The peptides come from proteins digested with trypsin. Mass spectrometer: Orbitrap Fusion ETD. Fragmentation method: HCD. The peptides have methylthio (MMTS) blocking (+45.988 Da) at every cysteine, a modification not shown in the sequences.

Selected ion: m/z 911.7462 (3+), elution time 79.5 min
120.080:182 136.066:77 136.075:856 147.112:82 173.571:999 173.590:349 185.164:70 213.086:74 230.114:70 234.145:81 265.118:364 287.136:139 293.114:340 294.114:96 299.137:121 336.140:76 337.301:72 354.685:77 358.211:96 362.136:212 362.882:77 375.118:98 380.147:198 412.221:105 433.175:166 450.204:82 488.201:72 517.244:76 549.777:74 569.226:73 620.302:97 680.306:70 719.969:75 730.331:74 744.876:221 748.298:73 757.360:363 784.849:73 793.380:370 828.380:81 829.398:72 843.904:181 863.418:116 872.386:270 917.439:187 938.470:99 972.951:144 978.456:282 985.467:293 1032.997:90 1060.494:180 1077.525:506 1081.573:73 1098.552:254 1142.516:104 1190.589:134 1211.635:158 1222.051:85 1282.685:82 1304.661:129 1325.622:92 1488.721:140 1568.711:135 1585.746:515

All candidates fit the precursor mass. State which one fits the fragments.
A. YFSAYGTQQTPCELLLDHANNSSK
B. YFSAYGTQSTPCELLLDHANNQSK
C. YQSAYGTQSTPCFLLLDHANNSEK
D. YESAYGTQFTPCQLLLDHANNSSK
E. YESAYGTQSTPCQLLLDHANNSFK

YESAYGTQFTPCQLLLDHANNSSK, labeled D. The b and y ions that match come to 9 for A, 2 for B, 3 for C, 17 for D and 5 for E.

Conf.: secure, 99%
Peak annotations: 147.112 [y1], 234.145 [y2], 620.302 [y6], 757.360 [y7], 872.386 [y8], 985.467 [y9], 1098.552 [y10], 549.777 [y10(2+)], 1211.635 [y11], 1488.721 [y13], 1585.746 [y14], 793.380 [y14(2+)], 843.904 [y15(2+)], 917.439 [y16(2+)], 1060.494 [y19(2+)], 293.114 [b2], 380.147 [b3], 1568.711 [y14-NH3], 972.951 [y17-NH3(2+)], 362.136 [b3-H2O], 433.175 [b4-H2O], 265.118 [a2], 230.114 [internal TQ], 287.136 [internal GTQ], 375.118 [internal PCQ], 488.201 [internal PCQL], 120.080 [imm. F], 136.075 [imm. Y]
Likely co-fragmented peptide: MGFPSNIVDSAAENMIK, charge 2, m/z 912.44; its peaks: 336.140 [b3], 978.456 [y9], 1077.525 [y10], 1304.661 [y12]